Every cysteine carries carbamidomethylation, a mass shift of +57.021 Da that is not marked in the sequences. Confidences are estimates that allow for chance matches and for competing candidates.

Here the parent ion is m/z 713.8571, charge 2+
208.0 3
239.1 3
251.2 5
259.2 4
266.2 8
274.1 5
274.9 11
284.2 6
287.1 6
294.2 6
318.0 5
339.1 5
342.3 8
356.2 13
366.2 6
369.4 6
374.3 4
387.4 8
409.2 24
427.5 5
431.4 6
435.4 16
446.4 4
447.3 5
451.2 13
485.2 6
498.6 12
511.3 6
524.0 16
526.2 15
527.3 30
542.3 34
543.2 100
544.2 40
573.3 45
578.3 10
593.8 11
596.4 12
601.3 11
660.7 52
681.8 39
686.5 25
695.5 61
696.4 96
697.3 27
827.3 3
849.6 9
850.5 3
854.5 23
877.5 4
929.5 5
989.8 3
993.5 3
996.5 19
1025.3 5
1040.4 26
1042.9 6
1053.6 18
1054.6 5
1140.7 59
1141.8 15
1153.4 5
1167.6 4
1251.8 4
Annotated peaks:
259.2,a2
274.1,y2
287.1,b2
356.2,b3-H2O
374.3,b3
387.4,y3
527.3,y9 2+
573.3,y5
578.3,b5
686.5,y6
849.6,y7
850.5,y7 iso1
854.5,b7
996.5,y8
1040.4,b9
1053.6,y9
1054.6,y9 iso1
1140.7,y10
1141.8,y10 iso1
Candidates:
  (+42.01)-MISGM(+15.99)YLGEIVR (moderate, 80%)
  another sequence or form (very low, 20%)
Measured neutral mass: 1425.700 Da

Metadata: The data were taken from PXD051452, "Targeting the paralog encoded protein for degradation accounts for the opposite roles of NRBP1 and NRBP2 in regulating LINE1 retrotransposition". Sample origin: Homo sapiens. Sample conditions: strain: MCF-7; material: cells; extract: immunoprecipitate, in-gel trypsin digest. Proteins were digested with trypsin. Expect fragment mass errors of up to 0.5 m/z.